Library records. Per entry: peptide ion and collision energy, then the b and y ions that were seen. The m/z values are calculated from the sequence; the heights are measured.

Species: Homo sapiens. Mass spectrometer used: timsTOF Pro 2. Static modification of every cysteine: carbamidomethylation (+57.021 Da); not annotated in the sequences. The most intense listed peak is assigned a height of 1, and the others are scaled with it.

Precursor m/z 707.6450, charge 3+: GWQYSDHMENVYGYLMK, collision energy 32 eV
(391.237) 1.00 [y3]
(554.301) 0.32 [y4]
(611.322) 0.55 [y5]
(692.823) 0.37 [y11++]
(750.336) 0.30 [y12++]
(774.385) 0.62 [y6]
(793.853) 0.57 [y13++]
(873.454) 0.19 [y7]
(875.384) 0.53 [y14++]
(939.413) 0.59 [y15++]
(987.497) 0.32 [y8]
(987.911) 0.49 [b16++]
(1116.539) 0.75 [y9]
(1134.431) 0.61 [b9]

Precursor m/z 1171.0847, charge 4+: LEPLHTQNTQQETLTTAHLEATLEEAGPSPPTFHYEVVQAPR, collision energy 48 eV
(343.209) 0.51 [y3]
(471.267) 0.22 [y4]
(570.336) 0.54 [y5]
(590.330) 0.45 [b5]
(669.404) 0.50 [y6]
(691.377) 0.64 [b6]
(710.347) 0.52 [b12++]
(770.899) 0.83 [y13++]
(819.436) 0.42 [b7]
(862.941) 0.84 [y15++]
(891.452) 0.67 [y16++]
(933.479) 1.00 [b8]
(961.510) 0.59 [y8]
(1079.050) 0.59 [b19++]
(1098.569) 0.79 [y9]
(1198.598) 0.14 [y22++]
(1388.190) 0.69 [y25++]
(1419.686) 0.18 [b12]
(1423.709) 0.71 [y26++]
(1450.717) 0.78 [b26++]
(1479.228) 0.59 [b27++]
(1524.757) 0.72 [y28++]

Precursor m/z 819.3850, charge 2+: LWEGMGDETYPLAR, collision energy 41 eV
(300.171) 0.70 [b2]
(429.213) 0.40 [b3]
(456.293) 0.86 [y4]
(486.235) 1.00 [b4]
(617.275) 0.53 [b5]
(619.356) 0.51 [y5]
(674.297) 0.40 [b6]
(720.404) 0.40 [y6]
(849.446) 0.32 [y7]
(964.473) 0.48 [y8]
(1021.495) 0.22 [y9]
(1209.557) 0.54 [y11]
(1338.599) 0.41 [y12]

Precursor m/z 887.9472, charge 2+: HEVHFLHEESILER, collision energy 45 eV
(304.162) 0.96 [y2]
(366.177) 0.46 [b3]
(503.236) 1.00 [b4]
(530.330) 0.44 [y4]
(650.305) 0.32 [b5]
(746.404) 0.56 [y6]
(763.389) 0.39 [b6]
(875.447) 0.71 [y7]
(900.448) 0.36 [b7]
(1012.506) 0.60 [y8]
(1029.490) 0.35 [b8]
(1125.590) 0.96 [y9]
(1272.658) 0.71 [y10]